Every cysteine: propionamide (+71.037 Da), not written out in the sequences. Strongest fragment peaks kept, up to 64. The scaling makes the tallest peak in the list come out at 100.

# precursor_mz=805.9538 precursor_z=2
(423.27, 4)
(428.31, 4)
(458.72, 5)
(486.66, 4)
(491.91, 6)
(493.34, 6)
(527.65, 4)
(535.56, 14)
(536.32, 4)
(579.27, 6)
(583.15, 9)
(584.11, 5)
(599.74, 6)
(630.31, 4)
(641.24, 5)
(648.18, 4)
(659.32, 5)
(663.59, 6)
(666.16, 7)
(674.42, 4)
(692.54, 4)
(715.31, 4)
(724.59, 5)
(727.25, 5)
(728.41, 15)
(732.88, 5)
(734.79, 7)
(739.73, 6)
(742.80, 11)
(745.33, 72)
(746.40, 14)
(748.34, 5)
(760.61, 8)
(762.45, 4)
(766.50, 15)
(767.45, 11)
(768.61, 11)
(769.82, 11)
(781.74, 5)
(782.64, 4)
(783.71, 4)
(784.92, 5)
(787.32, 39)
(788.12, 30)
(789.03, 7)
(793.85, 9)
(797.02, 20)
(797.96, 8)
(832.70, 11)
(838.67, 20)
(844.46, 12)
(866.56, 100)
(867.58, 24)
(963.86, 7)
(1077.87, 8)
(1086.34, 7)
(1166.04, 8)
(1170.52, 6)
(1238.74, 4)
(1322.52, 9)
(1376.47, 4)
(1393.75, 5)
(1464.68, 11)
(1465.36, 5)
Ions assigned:
m/z 745.33: y8
m/z 844.46: y9
m/z 692.54: y15²⁺
m/z 866.56: b9
m/z 1393.75: b15
m/z 1464.68: b16
m/z 630.31: y7-H2O
m/z 728.41: y8-NH3
m/z 423.27: b5-H2O
m/z 797.02: precursor-H2O²⁺
m/z 746.40: y8 13C
m/z 867.58: b9 13C
Proposed sequence: ARAAAVNIVPNSTGAAK (prob. 0.99)
PTMs: none
Elemental formula: C68H119N23O22
Calculated mass: 1609.8900 Da
Precursor mass error: +1.9 ppm
Cleavages seen: 5 of 16
Protein: Glyceraldehyde-3-phosphate dehydrogenase (gap, A0A4P9CD46)
Location: 201-217

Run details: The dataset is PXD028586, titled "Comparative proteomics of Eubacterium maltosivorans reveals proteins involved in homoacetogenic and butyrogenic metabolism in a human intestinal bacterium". The origin of the sample is Eubacterium maltosivorans. Recorded for this sample: material: cells; time: late exponential phase. The protease used was trypsin. Instrument: LTQ Orbitrap; fragmentation: CID. Fragment masses are of low resolution, good to about 0.5 m/z.